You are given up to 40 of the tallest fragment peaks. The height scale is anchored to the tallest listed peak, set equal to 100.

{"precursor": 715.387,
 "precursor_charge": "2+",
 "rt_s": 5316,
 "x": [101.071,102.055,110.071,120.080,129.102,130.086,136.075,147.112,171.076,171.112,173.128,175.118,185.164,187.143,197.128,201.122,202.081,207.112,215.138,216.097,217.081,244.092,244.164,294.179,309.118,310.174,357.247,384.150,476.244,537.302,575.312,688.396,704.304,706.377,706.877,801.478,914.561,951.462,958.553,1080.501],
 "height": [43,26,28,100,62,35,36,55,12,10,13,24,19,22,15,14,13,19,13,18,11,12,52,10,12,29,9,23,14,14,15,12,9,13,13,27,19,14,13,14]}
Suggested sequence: ADNSQLLLVATER
ID confidence: 0.90
Modifications: none
Elemental formula: C60H104N18O22
Calculated mass: 1428.7573 Da
Explained intensity: 23%
Cleavages seen: 6 of 12
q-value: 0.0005
Source protein: Isoleucine--tRNA ligase, mitochondrial (IARS2, A0A671VXN5)
Peak assignments:
| m/z | ion |
|---|---|
| 101.07 | imm(Q) |
| 801.48 | y7 |
| 102.06 | imm(E) |
| 175.12 | y1 |
| 914.56 | y8 |
| 575.31 | y5 |
| 476.24 | y4 |
| 706.88 | parent-H2O 2+ isotope |
| 706.38 | parent-H2O 2+ |
| 688.40 | y6 |
Likely co-fragmented peptide: GGSFENNWNIYK, 2+, precursor 714.83. Ions: y1 147.11, b3 202.08, y2 310.17, y4 537.30, y7 951.46, y8 1080.50

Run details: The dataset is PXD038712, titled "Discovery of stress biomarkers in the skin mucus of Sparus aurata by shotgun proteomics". Sampled organism(s): Sparus aurata. Sample details: material: skin mucus; treatment: hypoxia. The digesting enzyme was trypsin. Data were collected on Q Exactive.